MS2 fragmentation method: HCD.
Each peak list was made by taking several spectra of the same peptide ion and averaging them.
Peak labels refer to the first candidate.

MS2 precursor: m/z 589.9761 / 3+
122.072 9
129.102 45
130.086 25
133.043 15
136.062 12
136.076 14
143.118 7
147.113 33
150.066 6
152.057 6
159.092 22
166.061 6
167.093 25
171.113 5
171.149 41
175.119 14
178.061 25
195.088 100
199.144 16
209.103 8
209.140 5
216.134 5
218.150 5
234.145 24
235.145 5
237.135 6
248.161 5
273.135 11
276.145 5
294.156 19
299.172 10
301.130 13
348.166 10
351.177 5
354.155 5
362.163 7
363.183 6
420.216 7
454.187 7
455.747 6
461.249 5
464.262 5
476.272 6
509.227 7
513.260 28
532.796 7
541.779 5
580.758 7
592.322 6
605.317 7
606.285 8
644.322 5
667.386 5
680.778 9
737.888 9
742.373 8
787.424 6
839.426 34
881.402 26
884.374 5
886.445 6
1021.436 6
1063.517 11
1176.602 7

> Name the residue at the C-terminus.
The residue is lysine (K).

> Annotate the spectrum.
y1-H2O = 129.102, y1-NH3 = 130.086, internal GI-CO = 143.118, y1 = 147.113, a2 = 167.093, internal GI = 171.113, b2 = 195.088, internal HV-CO = 209.140, y2-H2O = 216.134, y2 = 234.145, y2 iso1 = 235.145, internal HV = 237.135, b3-H2O = 276.145, b3 = 294.156, internal GIQ = 299.172, b4 = 351.177, y7^2 = 420.216, b5 = 464.262, y4 = 476.272, b6 = 592.322, y5 = 605.317, internal PHELE = 606.285, y11-NH3^2 = 644.322, y13^2 = 737.888, y6 = 742.373, y14^2 = 787.424, y7 = 839.426, y9 = 1063.517, y10 = 1176.602

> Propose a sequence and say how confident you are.
GHVGIQISHPHELESK 99%

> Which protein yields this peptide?
Acetolactate synthase isozyme 3 large subunit (ilvI, P00893), residues 512 to 527.

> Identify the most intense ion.
The signal at m/z 195.088 corresponds to b2, namely the first 2 residues (GH), charge 1+.

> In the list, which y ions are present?
y1, y2, y4, y5, y6, y7, y9, y10, y13 and y14.